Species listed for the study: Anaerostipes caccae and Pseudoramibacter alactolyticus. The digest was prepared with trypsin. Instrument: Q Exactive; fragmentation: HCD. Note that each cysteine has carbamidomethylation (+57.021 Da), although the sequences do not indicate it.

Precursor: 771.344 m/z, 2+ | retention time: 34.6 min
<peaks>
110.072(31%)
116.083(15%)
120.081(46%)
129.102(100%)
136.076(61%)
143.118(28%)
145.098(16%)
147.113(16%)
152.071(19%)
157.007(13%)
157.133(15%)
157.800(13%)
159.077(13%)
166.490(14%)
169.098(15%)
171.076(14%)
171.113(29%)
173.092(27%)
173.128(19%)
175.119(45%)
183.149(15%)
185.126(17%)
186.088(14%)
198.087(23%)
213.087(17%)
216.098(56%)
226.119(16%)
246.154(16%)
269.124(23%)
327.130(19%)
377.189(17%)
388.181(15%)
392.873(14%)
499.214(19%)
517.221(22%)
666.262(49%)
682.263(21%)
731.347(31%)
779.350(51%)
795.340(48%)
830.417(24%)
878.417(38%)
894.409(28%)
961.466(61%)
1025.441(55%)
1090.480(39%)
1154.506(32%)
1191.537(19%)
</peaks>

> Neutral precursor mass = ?
1540.673 Da; that is (m/z − 1.00728) times 2.

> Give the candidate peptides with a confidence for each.
ATNTEM(+15.99)VICEMAR (confidence 0.98)

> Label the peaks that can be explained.
* 1025.441 = y8
* 779.350 = y6
* 666.262 = y5
* 175.119 = y1
* 878.417 = y7
* 1154.506 = y9
* 173.092 = b2
* 269.124 = b3-H2O
* 517.221 = b5
* 499.214 = b5-H2O
* 1191.537 = y10-CH4SO
* 377.189 = y3
* 145.098 = a2
* 246.154 = y2
* 388.181 = b4

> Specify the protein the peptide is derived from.
BMC domain protein (HMP0721_2479, E6MKE3, Pseudoramibacter alactolyticus), residues 93 to 105.

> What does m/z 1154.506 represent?
What appears at m/z 1154.506 is y9, namely the last 9 residues (EMVICEMAR), charge 1+.

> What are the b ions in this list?
b2, b4 and b5.